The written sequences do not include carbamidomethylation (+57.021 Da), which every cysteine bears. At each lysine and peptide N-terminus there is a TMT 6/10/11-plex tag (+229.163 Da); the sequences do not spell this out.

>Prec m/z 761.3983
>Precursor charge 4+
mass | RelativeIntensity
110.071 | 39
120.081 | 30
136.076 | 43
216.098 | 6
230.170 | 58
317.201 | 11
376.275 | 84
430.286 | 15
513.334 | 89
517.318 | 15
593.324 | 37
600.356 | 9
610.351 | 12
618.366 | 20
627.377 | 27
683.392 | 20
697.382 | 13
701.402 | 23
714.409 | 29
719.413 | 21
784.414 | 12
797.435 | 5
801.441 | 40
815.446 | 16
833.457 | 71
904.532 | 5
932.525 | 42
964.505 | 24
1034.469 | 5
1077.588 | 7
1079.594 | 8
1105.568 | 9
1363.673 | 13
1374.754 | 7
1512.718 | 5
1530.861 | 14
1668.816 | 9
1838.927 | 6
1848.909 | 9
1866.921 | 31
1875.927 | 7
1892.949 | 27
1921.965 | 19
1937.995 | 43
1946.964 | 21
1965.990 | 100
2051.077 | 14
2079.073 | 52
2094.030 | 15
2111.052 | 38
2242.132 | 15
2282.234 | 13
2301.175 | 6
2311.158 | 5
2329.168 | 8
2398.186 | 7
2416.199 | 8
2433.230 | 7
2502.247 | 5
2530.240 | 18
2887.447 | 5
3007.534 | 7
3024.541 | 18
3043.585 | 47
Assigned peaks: Imm-H = 110.07; Imm-F = 120.08; Imm-Y = 136.08; internal TN = 216.10; intact tag = 230.17; b1 = 317.20; y1 = 376.28; b2 = 430.29; y2 = 513.33; b3 = 517.32; b4-H2O = 600.36; y3-NH3 = 610.35; b4 = 618.37; y3 = 627.38; y4-NH3 = 697.38; b5-H2O = 701.40; y4 = 714.41; b5 = 719.41; y5-NH3 = 784.41; y5 = 801.44; b6-H2O = 815.45; b6 = 833.46; a7 = 904.53; b7 = 932.53; y6 = 964.51; y7 = 1077.59; b8 = 1079.59; y17++ = 1105.57; y10 = 1374.75; b12 = 1512.72; y11 = 1530.86; b13 = 1668.82; a15 = 1838.93; b15-H2O = 1848.91; b15 = 1866.92; y14-NH3 = 1875.93; y14 = 1892.95; a16 = 1938.00; y15-NH3 = 1946.96; b16 = 1965.99; a17 = 2051.08; b17 = 2079.07; y16-NH3 = 2094.03; y16 = 2111.05; b18 = 2242.13; a19 = 2301.18; b19-H2O = 2311.16; b19 = 2329.17; b20-H2O = 2398.19; b20 = 2416.20; a21 = 2502.25; b21 = 2530.24
Assignment: SLSTTNVFACSDRPTVIYSSNHK
Probability correct: 0.99
Formula: C126[13C]8H214N34[15N]2O42S
Bonds covered: 19 of 22
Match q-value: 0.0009
Protein: DNA damage-binding protein 1 (DDB1, Q16531)
Observed mass: 3041.564 Da
Order not fixed by the main ion series: C10-D12, P14-T15

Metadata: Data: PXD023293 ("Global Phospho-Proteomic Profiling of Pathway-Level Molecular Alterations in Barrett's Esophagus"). The sample comes from Homo sapiens. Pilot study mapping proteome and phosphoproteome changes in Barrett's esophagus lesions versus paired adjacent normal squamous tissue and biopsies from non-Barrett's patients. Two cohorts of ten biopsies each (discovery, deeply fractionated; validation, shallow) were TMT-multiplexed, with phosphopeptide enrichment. The sample: material: esophageal biopsy; multiplexed: Barrett's esophagus, paired adjacent normal and non-Barrett's control biopsies. Digestion of the proteins employed trypsin. The mass spectrometer was Q Exactive HF-X. Where isotope peaks gave a fragment's charge, it was converted to its singly charged m/z.